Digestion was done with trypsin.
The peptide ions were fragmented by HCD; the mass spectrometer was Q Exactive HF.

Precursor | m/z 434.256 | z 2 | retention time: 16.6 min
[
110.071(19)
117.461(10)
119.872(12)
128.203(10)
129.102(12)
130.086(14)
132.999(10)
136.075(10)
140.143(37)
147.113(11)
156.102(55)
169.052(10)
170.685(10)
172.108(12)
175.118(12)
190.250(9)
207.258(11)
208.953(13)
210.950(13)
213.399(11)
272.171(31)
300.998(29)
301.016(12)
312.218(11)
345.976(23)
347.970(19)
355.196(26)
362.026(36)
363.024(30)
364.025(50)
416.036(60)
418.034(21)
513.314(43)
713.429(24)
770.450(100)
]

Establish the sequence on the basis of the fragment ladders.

The precursor has m/z 434.256 and charge 2+, which gives a neutral mass of 866.497 Da.

y series | from C-terminus | start H2O + H+ (19.018):
y1 175.118: +156.100 = R
y2 272.171: +97.053 = P
y4 513.314: +241.143 = tentatively L/I + Q, order unknown
y 713.429: +200.115 = tentatively L/I + S, or T + V, order unknown
y 770.450: +57.021 = G
Last y ion to whole peptide (MH+): 97.05 = P

Together the steps give PG(200.115 Da)(241.143 Da)PR, with each open stretch written as its mass.

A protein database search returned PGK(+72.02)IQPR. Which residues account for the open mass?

The gap of 200.115 is K(+72.02), calculated 200.116.
The gap of 241.143 is IQ, calculated 241.143.
Its calculated mass is 866.497 Da, and the precursor gives 866.497.

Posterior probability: 90%
Interpreted peaks: 175.12: y1, 272.17: y2, 355.20: b3, 513.31: y4, 713.43: y5, 770.45: y6